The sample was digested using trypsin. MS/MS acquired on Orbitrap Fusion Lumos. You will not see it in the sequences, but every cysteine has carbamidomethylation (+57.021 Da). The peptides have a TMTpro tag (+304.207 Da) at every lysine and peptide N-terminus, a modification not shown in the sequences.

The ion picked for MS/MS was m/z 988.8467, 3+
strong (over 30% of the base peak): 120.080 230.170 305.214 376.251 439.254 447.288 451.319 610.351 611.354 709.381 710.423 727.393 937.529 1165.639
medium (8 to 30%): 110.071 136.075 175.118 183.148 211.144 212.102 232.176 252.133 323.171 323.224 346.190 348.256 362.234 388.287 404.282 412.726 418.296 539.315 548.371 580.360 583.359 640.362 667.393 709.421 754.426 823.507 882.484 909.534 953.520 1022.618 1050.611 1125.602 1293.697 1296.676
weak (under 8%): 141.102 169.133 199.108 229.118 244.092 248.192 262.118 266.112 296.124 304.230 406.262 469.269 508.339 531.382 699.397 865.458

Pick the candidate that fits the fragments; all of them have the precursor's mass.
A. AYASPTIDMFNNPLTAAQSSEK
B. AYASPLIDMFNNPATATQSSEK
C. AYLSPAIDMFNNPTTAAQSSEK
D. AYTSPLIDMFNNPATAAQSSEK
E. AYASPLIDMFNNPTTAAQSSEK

D, that is, AYTSPLIDMFNNPATAAQSSEK.

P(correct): 99%
Ions assigned:
120.08	immonium F
136.08	immonium Y
183.15	int(PL-CO)
211.14	int(PL)
212.10	int(NP)
229.12	int(ID)
262.12	int(FN)
305.21	intact tag
348.26	a1
376.25	b1
439.25	int(PLID)
451.32	y1
539.32	b2
580.36	y2
640.36	b3
667.39	y3
699.40	a4
709.38	b4-H2O
727.39	b4
754.43	y4
865.46	y5-NH3
882.48	y5
909.53	a6
937.53	b6
953.52	y6
1022.62	a7
1050.61	b7
1125.60	y8
1165.64	b8
1293.70	y10
1296.68	b9